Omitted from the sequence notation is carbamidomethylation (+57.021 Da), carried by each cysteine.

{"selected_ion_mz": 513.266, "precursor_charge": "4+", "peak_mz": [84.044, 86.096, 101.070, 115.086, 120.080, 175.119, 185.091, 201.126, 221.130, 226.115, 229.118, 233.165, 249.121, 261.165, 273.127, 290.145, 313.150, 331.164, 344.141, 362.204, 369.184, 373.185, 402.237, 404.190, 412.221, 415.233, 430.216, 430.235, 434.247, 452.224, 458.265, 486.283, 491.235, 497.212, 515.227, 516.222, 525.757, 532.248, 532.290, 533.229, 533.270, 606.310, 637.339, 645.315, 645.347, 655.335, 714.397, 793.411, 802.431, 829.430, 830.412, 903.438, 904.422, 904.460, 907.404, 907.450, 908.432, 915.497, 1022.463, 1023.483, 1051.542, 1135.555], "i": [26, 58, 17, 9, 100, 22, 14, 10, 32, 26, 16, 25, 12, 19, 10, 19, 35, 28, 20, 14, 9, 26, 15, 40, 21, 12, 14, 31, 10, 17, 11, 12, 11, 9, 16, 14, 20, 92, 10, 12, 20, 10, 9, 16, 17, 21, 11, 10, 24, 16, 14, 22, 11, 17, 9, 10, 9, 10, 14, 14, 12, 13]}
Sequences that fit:
  TTQVPQFILDDFIQNDR | secure, 99%
Modifications: none | From protein: ATP-dependent RNA helicase A (DHX9, Q08211) | Protein positions: 418-434
Assigned peaks:
120.08	immonium F
532.25	y4+
86.10	immonium L/I
404.19	y3+
313.15	b3-H2O+
430.24	b4+
331.16	b3+
84.04	immonium Q-NH3
175.12	y1+
412.22	b4-H2O+
655.34	b6+
290.15	y2+
229.12	LD internal
515.23	y4-NH3+
402.24	a4+
185.09	b2-H2O+
1022.46	y8+
1135.56	y9+
201.13	LD-CO internal
915.50	b8+
637.34	b6-H2O+

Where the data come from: Species: Homo sapiens. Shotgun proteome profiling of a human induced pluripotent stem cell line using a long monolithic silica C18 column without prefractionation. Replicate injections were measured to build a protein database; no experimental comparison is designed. The sample: material: induced pluripotent stem cells; strain: 32R1-P32. Digestion protease: trypsin. MS instrument: TripleTOF 5600.